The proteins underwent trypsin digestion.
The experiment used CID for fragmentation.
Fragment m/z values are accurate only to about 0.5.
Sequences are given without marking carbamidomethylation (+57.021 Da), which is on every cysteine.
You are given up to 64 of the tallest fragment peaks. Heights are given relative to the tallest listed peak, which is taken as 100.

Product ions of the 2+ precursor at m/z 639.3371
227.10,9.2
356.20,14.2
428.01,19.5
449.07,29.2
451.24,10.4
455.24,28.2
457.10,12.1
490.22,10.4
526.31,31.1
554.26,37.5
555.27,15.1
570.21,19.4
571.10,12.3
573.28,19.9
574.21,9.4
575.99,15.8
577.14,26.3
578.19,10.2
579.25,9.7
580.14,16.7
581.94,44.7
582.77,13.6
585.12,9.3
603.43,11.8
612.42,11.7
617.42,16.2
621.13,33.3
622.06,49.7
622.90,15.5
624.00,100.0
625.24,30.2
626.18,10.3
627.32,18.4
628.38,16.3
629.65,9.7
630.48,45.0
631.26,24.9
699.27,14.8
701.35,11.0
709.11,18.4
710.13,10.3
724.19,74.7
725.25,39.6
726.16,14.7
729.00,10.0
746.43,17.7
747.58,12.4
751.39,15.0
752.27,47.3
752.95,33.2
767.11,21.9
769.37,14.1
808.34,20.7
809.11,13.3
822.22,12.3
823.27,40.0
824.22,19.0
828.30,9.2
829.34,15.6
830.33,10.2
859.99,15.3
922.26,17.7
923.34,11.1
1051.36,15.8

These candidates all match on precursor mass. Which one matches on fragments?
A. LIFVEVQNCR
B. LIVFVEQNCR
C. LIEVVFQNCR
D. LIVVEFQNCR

Chosen: C (LIEVVFQNCR).

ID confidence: 99%
Assigned peaks: 449.07 [y3]; 577.14 [y4]; 724.19 [y5]; 823.27 [y6]; 922.26 [y7]; 1051.36 [y8]; 526.31 [y8²⁺]; 227.10 [b2]; 356.20 [b3]; 455.24 [b4]; 554.26 [b5]; 701.35 [b6]; 829.34 [b7]; 630.48 [parent-H2O²⁺]; 555.27 [b5 isotope]; 578.19 [y4 isotope]; 725.25 [y5 isotope]; 824.22 [y6 isotope]; 830.33 [b7 isotope]; 923.34 [y7 isotope]